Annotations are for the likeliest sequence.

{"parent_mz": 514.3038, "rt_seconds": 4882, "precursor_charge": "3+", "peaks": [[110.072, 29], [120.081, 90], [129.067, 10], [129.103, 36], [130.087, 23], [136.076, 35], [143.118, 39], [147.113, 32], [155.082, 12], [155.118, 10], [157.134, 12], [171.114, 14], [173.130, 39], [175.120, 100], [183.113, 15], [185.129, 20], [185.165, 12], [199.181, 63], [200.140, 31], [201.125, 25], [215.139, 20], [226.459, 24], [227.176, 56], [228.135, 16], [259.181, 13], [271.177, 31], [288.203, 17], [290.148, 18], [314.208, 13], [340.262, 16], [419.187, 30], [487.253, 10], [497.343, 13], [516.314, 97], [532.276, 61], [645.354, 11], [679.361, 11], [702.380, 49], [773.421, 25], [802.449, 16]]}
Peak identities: 175.120 = y(1) | 290.148 = y(2) | 419.187 = y(3) | 532.276 = y(4) | 645.354 = y(5) | 702.380 = y(6) | 773.421 = y(7) | 227.176 = b(2) | 340.262 = b(3) | 199.181 = a(2) | 228.135 = internal VAG
Potential peptides:
- LILLTDVAGILEDR [toss-up, 50%]
- LLLLTDVAGILEDR [toss-up, 50%]
Precursor neutral mass: 1539.890 Da

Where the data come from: Proteins were digested with trypsin. Precursor fragmentation: HCD.